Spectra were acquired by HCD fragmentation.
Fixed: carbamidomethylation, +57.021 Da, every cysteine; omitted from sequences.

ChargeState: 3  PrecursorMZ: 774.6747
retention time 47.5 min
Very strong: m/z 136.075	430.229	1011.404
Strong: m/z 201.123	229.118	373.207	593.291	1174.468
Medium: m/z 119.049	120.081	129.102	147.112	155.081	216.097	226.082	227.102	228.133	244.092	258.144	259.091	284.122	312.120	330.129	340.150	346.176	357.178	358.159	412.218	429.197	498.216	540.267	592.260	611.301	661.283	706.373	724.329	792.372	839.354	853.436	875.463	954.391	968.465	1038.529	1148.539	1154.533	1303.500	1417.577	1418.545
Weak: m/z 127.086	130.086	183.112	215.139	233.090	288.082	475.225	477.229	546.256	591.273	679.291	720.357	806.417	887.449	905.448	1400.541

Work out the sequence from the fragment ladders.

Precursor m/z 774.6747 at 3+ works out to 2321.002 Da neutral mass.

For the y series, read from the C-terminus and start from water plus a proton (19.018):
y1 147.112: +128.094 = K
y3 373.207: +226.095 = tentatively E + P, order unknown
y4 430.229: +57.022 = G
y5 593.291: +163.062 = Y
y6 724.329: +131.038 = M
y7 839.354: +115.025 = D
y8 954.391: +115.037 = D
y9 1011.404: +57.013 = G
y10 1174.468: +163.064 = Y
y11 1303.500: +129.032 = E
From the last y ion up to MH+: 1018.51 = a stretch of undetermined residues

Beginning at a proton (1.007), read the b ions from the N-terminus:
b2 229.118: +228.111 = tentatively D + L/I, or E + V, or M + P, order unknown
b3 358.159: +129.041 = E
b4 429.197: +71.038 = A
b5 592.260: +163.063 = Y
b6 679.291: +87.031 = S
b7 792.372: +113.081 = L/I
b(n) 1148.539: +356.167 = a stretch of undetermined residues

Given the precursor mass, the b ion at 792.372 and the y ion at 1303.500 break bonds that are 227.14 apart: tentatively A + R, or K + V, or L/I + N, or Q + V, order unknown

From these steps alone: {228.111}EAYSL{227.14}EYGDDMYG{226.095}K. Any L could be I.

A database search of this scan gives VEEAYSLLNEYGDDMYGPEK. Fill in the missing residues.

228.111 Da is VE, whose residues add up to 228.111.
227.14 Da is LN, whose residues add up to 227.127.
226.095 Da is PE, whose residues add up to 226.095.
Calculated mass 2321.005 Da; observed 2321.002 Da.

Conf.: 0.99
Fragment ions: y1 +K at 147.112 | y3 +PE at 373.207 | y4 +G at 430.229 | y5 +Y at 593.291 | y6 +M at 724.329 | y7 +D at 839.354 | y8 +D at 954.391 | y9 +G at 1011.404 | y10 +Y at 1174.468 | y11 +E at 1303.500 | b2 +VE at 229.118 | b3 +E at 358.159 | b4 +A at 429.197 | b5 +Y at 592.260 | b6 +S at 679.291 | b7 +L at 792.372 | b10 +LNE at 1148.539 | y1-H2O at 129.102 | y1-NH3 at 130.086 | y2-H2O at 258.144 | y4-H2O at 412.218 | b3-H2O at 340.150 | b6-H2O at 661.283 | b8-H2O at 887.449 | a2 at 201.123 | int. GP-CO at 127.086 | int. GP at 155.081 | int. NE-CO at 216.097 | int. NE-H2O at 226.082 | int. PE at 227.102 | int. LN at 228.133 | int. NE at 244.092 | int. EE at 259.091 | int. GPE at 284.122 | int. GDD at 288.082 | int. EEA-H2O at 312.120 | int. EEA at 330.129 | int. LNE at 357.178 | imm Y at 136.075